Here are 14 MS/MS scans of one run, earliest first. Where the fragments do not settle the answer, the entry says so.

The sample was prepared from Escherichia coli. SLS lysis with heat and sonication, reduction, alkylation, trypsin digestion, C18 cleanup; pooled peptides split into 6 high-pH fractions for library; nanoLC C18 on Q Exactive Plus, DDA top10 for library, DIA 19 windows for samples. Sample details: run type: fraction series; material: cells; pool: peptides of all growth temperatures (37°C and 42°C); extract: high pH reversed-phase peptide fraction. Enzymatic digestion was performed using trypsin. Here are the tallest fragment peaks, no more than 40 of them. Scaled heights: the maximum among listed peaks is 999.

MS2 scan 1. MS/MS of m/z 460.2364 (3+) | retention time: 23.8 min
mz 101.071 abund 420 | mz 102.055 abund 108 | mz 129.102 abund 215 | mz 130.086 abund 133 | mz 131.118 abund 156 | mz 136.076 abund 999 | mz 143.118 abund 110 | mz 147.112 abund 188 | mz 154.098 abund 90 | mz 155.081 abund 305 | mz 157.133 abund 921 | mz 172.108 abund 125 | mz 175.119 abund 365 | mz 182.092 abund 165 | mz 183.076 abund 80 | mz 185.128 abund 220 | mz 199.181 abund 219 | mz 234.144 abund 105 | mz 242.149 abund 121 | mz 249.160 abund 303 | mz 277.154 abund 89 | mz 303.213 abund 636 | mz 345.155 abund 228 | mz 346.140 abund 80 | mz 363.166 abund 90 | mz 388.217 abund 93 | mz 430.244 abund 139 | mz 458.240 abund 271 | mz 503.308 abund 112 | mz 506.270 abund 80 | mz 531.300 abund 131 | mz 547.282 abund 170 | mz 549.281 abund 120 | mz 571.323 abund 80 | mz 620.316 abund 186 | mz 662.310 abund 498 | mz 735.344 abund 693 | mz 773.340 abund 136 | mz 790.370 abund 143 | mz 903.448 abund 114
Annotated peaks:
- y1, 175.119
- y2, 303.213
- y4, 547.282
- y5, 662.310
- y6, 790.370
- y7, 903.448
- b3, 363.166
- y6-NH3, 773.340
- b2-H2O, 182.092
- b2-NH3, 183.076
- b3-H2O, 345.155
- b3-NH3, 346.140
- b4-H2O, 458.240
- b5-H2O, 571.323
- a1, 101.071
- a2, 172.108
- int. LQ, 242.149
- int. YI-CO, 249.160
- int. YI, 277.154
- immonium E, 102.055
- immonium Y, 136.076
Shortlist:
  QAYILQN(+0.98)EDKR	high
Mods: deamidation on N7 | Cleavages seen: 7 of 10 | Observed mass: 1377.687 Da | Order not shown by the fragments: Q1-Y3, E8-D9

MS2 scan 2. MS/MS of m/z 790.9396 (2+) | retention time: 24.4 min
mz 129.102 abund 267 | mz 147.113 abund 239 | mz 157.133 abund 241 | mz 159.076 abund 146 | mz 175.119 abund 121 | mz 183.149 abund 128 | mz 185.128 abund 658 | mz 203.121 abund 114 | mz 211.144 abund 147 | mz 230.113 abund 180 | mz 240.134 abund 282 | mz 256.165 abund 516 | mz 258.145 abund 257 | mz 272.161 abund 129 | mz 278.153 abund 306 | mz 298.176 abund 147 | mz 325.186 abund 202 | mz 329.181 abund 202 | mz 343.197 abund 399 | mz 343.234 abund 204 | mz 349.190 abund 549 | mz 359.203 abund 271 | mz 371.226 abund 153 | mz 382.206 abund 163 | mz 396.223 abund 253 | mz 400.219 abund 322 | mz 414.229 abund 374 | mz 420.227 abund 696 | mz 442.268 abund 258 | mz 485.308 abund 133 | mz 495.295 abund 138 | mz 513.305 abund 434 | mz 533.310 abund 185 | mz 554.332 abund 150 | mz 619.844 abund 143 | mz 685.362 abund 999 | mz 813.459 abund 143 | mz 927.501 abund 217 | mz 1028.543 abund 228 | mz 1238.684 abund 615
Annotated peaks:
- y1, 175.119
- y3, 359.203
- y6, 685.362
- y7, 813.459
- y8, 927.501
- y9, 1028.543
- y11, 1238.684
- y11²⁺, 619.844
- b2, 185.128
- b3, 256.165
- b4, 343.197
- b4-H2O, 325.186
- a2, 157.133
- int. AS, 159.076
- int. PL-CO, 183.149
- int. PL, 211.144
- int. QT, 230.113
- int. SPL, 298.176
- int. LTN, 329.181
- int. PLTNK, 554.332
Shortlist:
  LAASPLTNKPQTPSR	high
Mods: none | Cleavages seen: 9 of 14 | Observed mass: 1579.865 Da | Order not shown by the fragments: L1-A2, P5-L6, P10-T12, P13-S14

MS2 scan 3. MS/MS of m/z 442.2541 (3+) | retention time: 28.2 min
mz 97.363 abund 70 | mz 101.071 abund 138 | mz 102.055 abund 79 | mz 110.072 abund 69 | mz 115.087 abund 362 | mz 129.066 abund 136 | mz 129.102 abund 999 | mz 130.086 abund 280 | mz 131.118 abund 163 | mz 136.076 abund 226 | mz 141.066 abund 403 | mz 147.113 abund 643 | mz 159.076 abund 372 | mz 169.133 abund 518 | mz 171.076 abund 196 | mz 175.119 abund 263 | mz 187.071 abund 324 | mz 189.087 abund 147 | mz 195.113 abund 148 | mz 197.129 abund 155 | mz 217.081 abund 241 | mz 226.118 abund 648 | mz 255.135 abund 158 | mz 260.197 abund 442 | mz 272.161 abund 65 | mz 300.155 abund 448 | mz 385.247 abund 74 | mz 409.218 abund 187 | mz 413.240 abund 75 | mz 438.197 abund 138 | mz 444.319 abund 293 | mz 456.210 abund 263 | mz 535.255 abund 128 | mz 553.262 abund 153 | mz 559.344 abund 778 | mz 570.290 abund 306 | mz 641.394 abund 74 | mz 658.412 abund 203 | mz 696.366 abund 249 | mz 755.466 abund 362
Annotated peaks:
- y1, 147.113
- y2, 260.197
- y4, 444.319
- y5, 559.344
- y6, 658.412
- y7, 755.466
- b2, 217.081
- b5, 570.290
- y1-H2O, 129.102
- y1-NH3, 130.086
- b5-NH3, 553.262
- a2, 189.087
- int. N(+0.98)AL, 300.155
- int. N(+0.98)ALL, 413.240
- immonium Q, 101.071
Shortlist:
  TDKPQPVN(+0.98)ALLK	high
Mods: deamidation on N8 | Cleavages seen: 7 of 11 | Observed mass: 1323.740 Da | Order not shown by the fragments: T1-D2, K3-Q5, A9-L10

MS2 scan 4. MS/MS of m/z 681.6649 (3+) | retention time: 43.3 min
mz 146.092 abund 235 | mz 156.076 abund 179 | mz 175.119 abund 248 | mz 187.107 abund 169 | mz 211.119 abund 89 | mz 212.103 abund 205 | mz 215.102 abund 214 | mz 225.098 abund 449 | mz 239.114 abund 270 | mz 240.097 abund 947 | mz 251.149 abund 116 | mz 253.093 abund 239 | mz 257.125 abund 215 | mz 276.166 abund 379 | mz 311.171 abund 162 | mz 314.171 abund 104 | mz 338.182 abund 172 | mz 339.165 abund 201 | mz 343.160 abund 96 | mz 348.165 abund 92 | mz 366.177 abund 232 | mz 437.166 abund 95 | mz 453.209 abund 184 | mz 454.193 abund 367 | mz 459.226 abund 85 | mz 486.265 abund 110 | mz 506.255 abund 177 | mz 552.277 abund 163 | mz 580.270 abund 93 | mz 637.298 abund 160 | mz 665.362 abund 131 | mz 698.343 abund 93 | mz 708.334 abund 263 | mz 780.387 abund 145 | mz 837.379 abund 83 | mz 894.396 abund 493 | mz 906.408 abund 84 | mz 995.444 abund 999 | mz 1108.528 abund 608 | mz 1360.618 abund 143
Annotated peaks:
- y1, 175.119
- y2, 276.166
- y4, 506.255
- y5, 637.298
- y6, 708.334
- y7, 837.379
- y8, 894.396
- y9, 995.444
- y10, 1108.528
- y12, 1360.618
- b2, 257.125
- b2-H2O, 239.114
- b2-NH3, 240.097
- b3-H2O, 338.182
- b3-NH3, 339.165
- b4-H2O, 453.209
- b4-NH3, 454.193
- b5-H2O, 552.277
- b6-H2O, 665.362
- b7-H2O, 780.387
- b8-H2O²⁺, 459.226
- int. VD-CO, 187.107
- int. VD, 215.102
- int. N(+0.98)H-CO, 225.098
- int. HL, 251.149
- int. N(+0.98)H, 253.093
- int. VDV, 314.171
- int. QVD, 343.160
- int. IN(+0.98)H, 366.177
Shortlist:
  QQVDVIN(+0.98)HLTGEAMTETR	fairly high
Mods: deamidation on N7 | Cleavages seen: 11 of 17 | Observed mass: 2041.973 Da | Order not shown by the fragments: V3-I6, N7-H8, T15-E16

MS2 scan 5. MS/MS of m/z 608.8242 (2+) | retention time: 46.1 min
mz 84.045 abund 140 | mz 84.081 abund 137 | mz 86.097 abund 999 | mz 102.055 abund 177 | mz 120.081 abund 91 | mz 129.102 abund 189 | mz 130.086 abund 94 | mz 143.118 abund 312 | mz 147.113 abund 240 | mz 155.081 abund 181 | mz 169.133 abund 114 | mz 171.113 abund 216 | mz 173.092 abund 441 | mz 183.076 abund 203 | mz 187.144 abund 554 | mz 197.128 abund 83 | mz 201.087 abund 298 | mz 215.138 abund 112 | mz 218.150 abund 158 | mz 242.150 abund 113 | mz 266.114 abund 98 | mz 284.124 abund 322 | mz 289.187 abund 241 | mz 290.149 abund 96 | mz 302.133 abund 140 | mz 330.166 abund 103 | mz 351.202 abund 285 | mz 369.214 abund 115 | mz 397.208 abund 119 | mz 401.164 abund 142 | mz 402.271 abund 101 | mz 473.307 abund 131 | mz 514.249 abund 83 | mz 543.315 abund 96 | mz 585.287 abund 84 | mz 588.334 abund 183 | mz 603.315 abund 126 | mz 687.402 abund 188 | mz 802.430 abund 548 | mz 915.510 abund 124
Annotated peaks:
- y1, 147.113
- y2, 218.150
- y3, 289.187
- y4, 402.271
- y5, 473.307
- y6, 588.334
- y7, 687.402
- y8, 802.430
- y9, 915.510
- b2, 201.087
- b3, 302.133
- y1-H2O, 129.102
- y1-NH3, 130.086
- b2-H2O, 183.076
- b3-H2O, 284.124
- b4-H2O, 397.208
- a1, 102.055
- a2, 173.092
- int. TI-CO, 187.144
- int. TI-H2O, 197.128
- int. TI, 215.138
- int. TID, 330.166
- int. DVN(+0.98)A, 401.164
- immonium E-H2O, 84.045
- immonium K-NH3, 84.081
- immonium L/I, 86.097
Shortlist:
  EATIDVN(+0.98)ALAAK	high
Mods: deamidation on N7 | Cleavages seen: 10 of 11 | Observed mass: 1215.634 Da | Order not shown by the fragments: E1-A2

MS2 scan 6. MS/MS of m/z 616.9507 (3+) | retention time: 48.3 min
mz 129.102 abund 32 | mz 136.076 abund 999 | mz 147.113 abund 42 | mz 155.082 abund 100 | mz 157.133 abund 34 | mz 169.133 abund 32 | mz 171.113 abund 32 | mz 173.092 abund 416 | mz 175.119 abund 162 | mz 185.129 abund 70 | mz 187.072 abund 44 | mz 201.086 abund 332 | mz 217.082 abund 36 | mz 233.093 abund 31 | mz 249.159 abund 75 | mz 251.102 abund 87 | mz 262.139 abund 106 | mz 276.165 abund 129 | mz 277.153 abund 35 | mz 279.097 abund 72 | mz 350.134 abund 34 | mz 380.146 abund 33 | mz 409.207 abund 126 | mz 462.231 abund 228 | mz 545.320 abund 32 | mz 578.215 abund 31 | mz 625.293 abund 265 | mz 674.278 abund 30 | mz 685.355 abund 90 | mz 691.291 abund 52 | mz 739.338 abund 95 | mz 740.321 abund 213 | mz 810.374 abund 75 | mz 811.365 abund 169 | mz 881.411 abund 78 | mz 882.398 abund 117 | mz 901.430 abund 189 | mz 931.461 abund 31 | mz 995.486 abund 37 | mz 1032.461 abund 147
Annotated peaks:
- y1, 175.119
- y2, 276.165
- y4, 462.231
- y5, 625.293
- y6, 740.321
- y7, 811.365
- y8, 882.398
- y9, 995.486
- b2, 279.097
- b3, 350.134
- b5, 578.215
- b6-NH3, 674.278
- a2, 251.102
- int. LA-CO, 157.133
- int. LA, 185.129
- int. DA, 187.072
- int. IY-CO, 249.159
- int. IY, 277.153
- immonium Y, 136.076
Shortlist:
  YDANNIYLAAN(+0.98)YGETR	fairly high
Mods: deamidation on N11 | Cleavages seen: 11 of 15 | Observed mass: 1847.830 Da | Order not shown by the fragments: Y1-D2, I6-Y7, G13-E14

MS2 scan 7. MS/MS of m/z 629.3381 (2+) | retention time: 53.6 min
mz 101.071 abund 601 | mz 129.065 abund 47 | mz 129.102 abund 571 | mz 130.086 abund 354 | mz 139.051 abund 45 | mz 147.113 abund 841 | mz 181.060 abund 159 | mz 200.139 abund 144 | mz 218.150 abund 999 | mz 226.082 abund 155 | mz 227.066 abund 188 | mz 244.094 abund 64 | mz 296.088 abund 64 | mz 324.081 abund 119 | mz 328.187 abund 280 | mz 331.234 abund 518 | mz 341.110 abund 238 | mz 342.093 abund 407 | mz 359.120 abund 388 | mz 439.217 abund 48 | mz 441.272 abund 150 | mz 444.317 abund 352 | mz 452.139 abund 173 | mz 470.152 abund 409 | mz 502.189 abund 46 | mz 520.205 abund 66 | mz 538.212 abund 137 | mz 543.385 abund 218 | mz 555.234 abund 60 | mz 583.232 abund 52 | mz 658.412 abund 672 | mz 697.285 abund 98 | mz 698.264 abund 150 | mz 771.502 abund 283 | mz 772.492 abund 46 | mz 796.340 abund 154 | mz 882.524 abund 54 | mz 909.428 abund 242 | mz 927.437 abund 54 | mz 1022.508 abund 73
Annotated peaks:
- y1, 147.113
- y2, 218.150
- y3, 331.234
- y4, 444.317
- y5, 543.385
- y6, 658.412
- y7, 771.502
- b2, 244.094
- b3, 359.120
- b8, 927.437
- y1-H2O, 129.102
- y1-NH3, 130.086
- y2-H2O, 200.139
- y8-NH3, 882.524
- y8-H2O²⁺, 441.272
- b2-H2O, 226.082
- b2-NH3, 227.066
- b3-H2O, 341.110
- b3-NH3, 342.093
- b4-NH3, 470.152
- b5-NH3, 583.232
- b6-NH3, 698.264
- b7-H2O, 796.340
- b8-H2O, 909.428
- b9-H2O, 1022.508
- a1, 101.071
- int. IDV, 328.187
Shortlist:
  QN(+0.98)DQIDVLLAK	high
Mods: deamidation on N2 | Cleavages seen: 9 of 10 | Observed mass: 1256.662 Da | Order not shown by the fragments: Q1-N2

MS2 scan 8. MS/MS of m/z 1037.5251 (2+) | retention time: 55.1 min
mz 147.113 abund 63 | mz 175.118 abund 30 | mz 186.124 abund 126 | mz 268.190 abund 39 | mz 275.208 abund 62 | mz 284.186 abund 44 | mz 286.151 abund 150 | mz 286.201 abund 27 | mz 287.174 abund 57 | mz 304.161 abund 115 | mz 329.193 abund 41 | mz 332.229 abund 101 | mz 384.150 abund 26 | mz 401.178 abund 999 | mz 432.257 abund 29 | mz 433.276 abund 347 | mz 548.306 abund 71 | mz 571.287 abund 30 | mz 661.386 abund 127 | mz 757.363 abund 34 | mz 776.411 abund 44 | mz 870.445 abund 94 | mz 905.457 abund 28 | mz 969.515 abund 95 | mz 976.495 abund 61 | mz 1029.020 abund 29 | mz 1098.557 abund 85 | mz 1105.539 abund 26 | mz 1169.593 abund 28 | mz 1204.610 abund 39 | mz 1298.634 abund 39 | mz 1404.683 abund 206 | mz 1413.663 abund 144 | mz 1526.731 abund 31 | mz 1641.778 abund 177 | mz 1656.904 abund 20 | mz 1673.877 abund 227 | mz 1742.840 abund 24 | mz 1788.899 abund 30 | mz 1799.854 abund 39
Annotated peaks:
- y1, 147.113
- y2, 275.208
- y3, 332.229
- y4, 433.276
- y5, 548.306
- y6, 661.386
- y7, 776.411
- y8, 905.457
- y9, 976.495
- y10, 1105.539
- y11, 1204.610
- y15, 1673.877
- y16, 1788.899
- b2, 286.151
- b3, 401.178
- b5, 571.287
- b6, 757.363
- b7, 870.445
- b8, 969.515
- b9, 1098.557
- b10, 1169.593
- b11, 1298.634
- b12, 1413.663
- b14, 1641.778
- b15, 1742.840
- b16, 1799.854
- b3-NH3, 384.150
- precursor-NH3²⁺, 1029.020
- int. GK, 186.124
Shortlist:
  REN(+0.98)GLWIVEAEDIDTGKK	high
Mods: deamidation on N3 | Cleavages seen: 15 of 17 | Observed mass: 2073.036 Da | Order not shown by the fragments: R1-E2, G4-L5

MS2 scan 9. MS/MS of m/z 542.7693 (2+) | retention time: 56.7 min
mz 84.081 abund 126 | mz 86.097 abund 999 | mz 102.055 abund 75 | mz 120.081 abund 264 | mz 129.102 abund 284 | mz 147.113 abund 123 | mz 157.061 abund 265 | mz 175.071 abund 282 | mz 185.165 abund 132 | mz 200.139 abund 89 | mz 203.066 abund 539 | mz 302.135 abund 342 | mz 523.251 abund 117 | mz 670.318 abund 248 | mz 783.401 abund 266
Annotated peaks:
- y1, 147.113
- y4, 523.251
- y5, 670.318
- y6, 783.401
- b2, 203.066
- b3, 302.135
- y1-H2O, 129.102
- a2, 175.071
- immonium K-NH3, 84.081
- immonium L/I, 86.097
- immonium F, 120.081
Shortlist:
  SDVLFNFN(+0.98)K	low
  SDVLFN(+0.98)FNK	low
These differ only in where the modification sits.
Observed mass: 1083.524 Da

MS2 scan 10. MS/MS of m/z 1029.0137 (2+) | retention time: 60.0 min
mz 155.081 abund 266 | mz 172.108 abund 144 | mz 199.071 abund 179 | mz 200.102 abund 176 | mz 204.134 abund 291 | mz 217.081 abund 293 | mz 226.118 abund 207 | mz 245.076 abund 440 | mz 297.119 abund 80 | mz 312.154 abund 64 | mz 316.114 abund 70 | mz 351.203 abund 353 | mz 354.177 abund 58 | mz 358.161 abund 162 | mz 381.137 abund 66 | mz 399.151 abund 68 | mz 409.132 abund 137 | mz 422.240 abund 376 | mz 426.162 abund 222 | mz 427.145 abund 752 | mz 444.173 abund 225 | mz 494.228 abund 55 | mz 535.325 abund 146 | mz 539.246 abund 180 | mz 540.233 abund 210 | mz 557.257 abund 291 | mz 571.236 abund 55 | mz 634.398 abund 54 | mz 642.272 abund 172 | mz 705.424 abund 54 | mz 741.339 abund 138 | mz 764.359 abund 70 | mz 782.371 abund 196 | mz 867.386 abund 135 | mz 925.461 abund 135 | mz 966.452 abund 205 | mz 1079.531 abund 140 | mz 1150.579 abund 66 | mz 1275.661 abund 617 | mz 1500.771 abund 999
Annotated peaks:
- y2, 204.134
- y3, 351.203
- y4, 422.240
- y5, 535.325
- y6, 634.398
- y7, 705.424
- y12, 1275.661
- y15, 1500.771
- b2, 200.102
- b4, 444.173
- b5, 557.257
- b8, 782.371
- b10, 966.452
- b3-H2O, 297.119
- b4-H2O, 426.162
- b4-NH3, 427.145
- b5-H2O, 539.246
- b5-NH3, 540.233
- b8-H2O, 764.359
- a2, 172.108
- int. PG, 155.081
- int. N(+0.98)E-CO, 217.081
- int. PGA, 226.118
- int. N(+0.98)E, 245.076
- int. AN(+0.98)E, 316.114
- int. N(+0.98)EL, 358.161
- int. PSQEE, 571.236
- int. PSQEEA, 642.272
Shortlist:
  QAN(+0.98)ELPGAPSQEEAVIAFGK	fairly high
Mods: deamidation on N3 | Cleavages seen: 11 of 19 | Observed mass: 2056.013 Da | Order not shown by the fragments: Q1-A2, N3-E4, P6-A8, P9-S10, Q11-E13, G19-K20

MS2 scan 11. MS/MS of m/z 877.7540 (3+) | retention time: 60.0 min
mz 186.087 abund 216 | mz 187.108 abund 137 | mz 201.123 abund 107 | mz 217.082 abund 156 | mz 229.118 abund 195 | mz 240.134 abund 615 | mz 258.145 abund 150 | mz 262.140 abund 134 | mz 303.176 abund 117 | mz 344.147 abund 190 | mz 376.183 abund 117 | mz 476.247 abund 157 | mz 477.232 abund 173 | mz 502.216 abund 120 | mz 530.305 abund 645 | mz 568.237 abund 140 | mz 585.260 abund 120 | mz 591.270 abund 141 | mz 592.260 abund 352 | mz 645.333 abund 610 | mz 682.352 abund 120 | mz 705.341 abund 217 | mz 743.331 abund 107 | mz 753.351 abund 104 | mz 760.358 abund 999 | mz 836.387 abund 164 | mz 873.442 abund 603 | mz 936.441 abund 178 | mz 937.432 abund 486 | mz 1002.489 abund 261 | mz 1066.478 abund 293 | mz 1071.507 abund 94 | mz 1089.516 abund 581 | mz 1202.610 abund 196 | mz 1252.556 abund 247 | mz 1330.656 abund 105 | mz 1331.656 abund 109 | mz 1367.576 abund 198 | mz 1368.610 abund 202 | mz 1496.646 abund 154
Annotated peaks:
- y2, 303.176
- y4, 530.305
- y5, 645.333
- y6, 760.358
- y7, 873.442
- y8, 1002.489
- y9, 1089.516
- y10, 1202.610
- y12, 1330.656
- b2, 186.087
- b6, 585.260
- b11, 1071.507
- y6-NH3, 743.331
- b6-NH3, 568.237
- b8-H2O, 753.351
- int. SV, 187.108
- int. IS, 201.123
- int. SE, 217.082
- int. IN(+0.98), 229.118
- int. GIS-H2O, 240.134
- int. GIS, 258.145
- int. IN(+0.98)N(+0.98), 344.147
- y12 iso1, 1331.656
Shortlist:
  NANDGISVAQTTEGALSEIN(+0.98)N(+0.98)NLQR	fairly high
  NANDGISVAQTTEGALSEIN(+0.98)NN(+0.98)LQR	very low
These differ only in where the modification sits.
Mods: deamidation on N20 and deamidation on N21 | Cleavages seen: 12 of 24 | Observed mass: 2630.240 Da | Order not shown by the fragments: N1-A2, N3-I6, S7-T11, T12-E13, G14-A15, N22-L23, Q24-R25

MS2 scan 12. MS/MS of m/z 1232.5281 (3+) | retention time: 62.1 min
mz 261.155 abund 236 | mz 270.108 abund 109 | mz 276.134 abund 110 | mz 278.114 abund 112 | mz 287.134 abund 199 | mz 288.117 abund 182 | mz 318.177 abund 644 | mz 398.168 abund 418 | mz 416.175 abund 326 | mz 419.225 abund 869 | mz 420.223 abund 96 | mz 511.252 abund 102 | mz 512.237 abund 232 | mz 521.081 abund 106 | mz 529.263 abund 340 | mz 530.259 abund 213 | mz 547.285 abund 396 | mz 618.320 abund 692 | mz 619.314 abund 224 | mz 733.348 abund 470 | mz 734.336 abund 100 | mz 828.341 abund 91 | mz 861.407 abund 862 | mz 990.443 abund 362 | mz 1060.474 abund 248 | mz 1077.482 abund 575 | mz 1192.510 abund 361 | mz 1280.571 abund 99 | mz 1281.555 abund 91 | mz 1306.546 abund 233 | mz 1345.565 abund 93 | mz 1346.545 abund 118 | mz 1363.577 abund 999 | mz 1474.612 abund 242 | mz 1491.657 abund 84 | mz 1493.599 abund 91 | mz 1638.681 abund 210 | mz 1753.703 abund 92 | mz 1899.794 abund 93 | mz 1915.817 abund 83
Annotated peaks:
- y2, 261.155
- y3, 318.177
- y4, 419.225
- y5, 547.285
- y6, 618.320
- y7, 733.348
- y9, 861.407
- y10, 990.443
- y11, 1077.482
- y12, 1192.510
- y13, 1306.546
- y14, 1363.577
- y15, 1491.657
- y16, 1638.681
- y18, 1915.817
- b3, 288.117
- b4, 416.175
- b5, 529.263
- b10, 1060.474
- b12, 1280.571
- y5-NH3, 530.259
- y14-H2O, 1345.565
- y14-NH3, 1346.545
- y15-NH3, 1474.612
- b3-H2O, 270.108
- b4-H2O, 398.168
- b5-H2O, 511.252
- b5-NH3, 512.237
- b8-H2O, 828.341
- int. FQ, 276.134
- int. YN, 278.114
- int. QTG, 287.134
Shortlist:
  GETQIN(+0.98)SDLTGYGQWEYNFQGNN(+0.98)SEGADAQTGNK	fairly high
Mods: deamidation on N6 and deamidation on N23 | Cleavages seen: 20 of 33 | Observed mass: 3694.562 Da | Order not shown by the fragments: G1-T3, N6-T10, G11-Y12, G13-E16, Y17-N18, G26-A27, N33-K34

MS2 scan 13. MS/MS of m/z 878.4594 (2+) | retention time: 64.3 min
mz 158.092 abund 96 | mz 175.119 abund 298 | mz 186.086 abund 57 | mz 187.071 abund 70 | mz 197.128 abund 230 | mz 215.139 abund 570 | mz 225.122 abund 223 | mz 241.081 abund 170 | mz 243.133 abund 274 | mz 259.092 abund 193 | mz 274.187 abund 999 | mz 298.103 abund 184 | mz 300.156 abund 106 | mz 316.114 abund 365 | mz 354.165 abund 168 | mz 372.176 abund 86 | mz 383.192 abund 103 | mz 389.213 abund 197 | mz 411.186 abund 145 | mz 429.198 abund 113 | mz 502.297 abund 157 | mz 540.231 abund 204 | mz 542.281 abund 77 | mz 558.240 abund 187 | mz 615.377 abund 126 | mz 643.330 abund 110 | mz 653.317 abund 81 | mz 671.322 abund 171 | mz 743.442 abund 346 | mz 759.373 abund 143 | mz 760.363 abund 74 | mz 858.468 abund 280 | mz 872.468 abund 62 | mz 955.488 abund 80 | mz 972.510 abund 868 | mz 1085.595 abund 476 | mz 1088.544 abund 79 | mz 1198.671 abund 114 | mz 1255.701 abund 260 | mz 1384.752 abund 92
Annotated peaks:
- y1, 175.119
- y2, 274.187
- y3, 389.213
- y4, 502.297
- y5, 615.377
- y6, 743.442
- y7, 858.468
- y8, 972.510
- y9, 1085.595
- y10, 1198.671
- y11, 1255.701
- y12, 1384.752
- b2, 243.133
- b3, 372.176
- b5, 558.240
- b6, 671.322
- y1-NH3, 158.092
- y8-NH3, 955.488
- b2-H2O, 225.122
- b3-H2O, 354.165
- b5-H2O, 540.231
- b6-H2O, 653.317
- a2, 215.139
- a6, 643.330
- int. EG, 187.071
- int. EE-H2O, 241.081
- int. EE, 259.092
- int. EEG-H2O, 298.103
- int. EGL, 300.156
- int. EEG, 316.114
- int. IEEG, 429.198
Shortlist:
  EIEEGLINN(+0.98)QILDVR	high
Mods: deamidation on N9 | Cleavages seen: 13 of 14 | Observed mass: 1754.904 Da | Order not shown by the fragments: E1-I2

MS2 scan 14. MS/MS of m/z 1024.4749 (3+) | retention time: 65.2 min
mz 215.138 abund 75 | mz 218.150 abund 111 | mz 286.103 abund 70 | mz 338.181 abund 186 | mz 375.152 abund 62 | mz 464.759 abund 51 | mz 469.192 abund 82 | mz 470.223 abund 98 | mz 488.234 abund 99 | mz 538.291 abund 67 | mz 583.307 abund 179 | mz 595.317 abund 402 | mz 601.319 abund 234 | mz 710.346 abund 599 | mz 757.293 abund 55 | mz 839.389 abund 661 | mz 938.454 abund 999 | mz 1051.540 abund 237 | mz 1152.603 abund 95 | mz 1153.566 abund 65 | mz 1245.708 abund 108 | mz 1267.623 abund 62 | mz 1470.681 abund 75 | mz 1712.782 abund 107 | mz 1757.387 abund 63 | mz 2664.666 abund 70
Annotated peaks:
- y2, 338.181
- y4, 538.291
- y5, 595.317
- y6, 710.346
- y7, 839.389
- y8, 938.454
- y9, 1051.540
- y10, 1152.603
- y11, 1267.623
- y16, 1712.782
- b4, 375.152
- b5, 488.234
- b6, 601.319
- b5-H2O, 470.223
- b6-H2O, 583.307
- int. TL, 215.138
Shortlist:
  ASDTLLAGGTMNNLGGEDSDTIVEN(+0.98)GSIYR	fairly high
Mods: deamidation on N25 | Cleavages seen: 13 of 29 | Observed mass: 3070.403 Da | Order not shown by the fragments: A1-T4, A7-L14, G15-S19, S27-I28, Y29-R30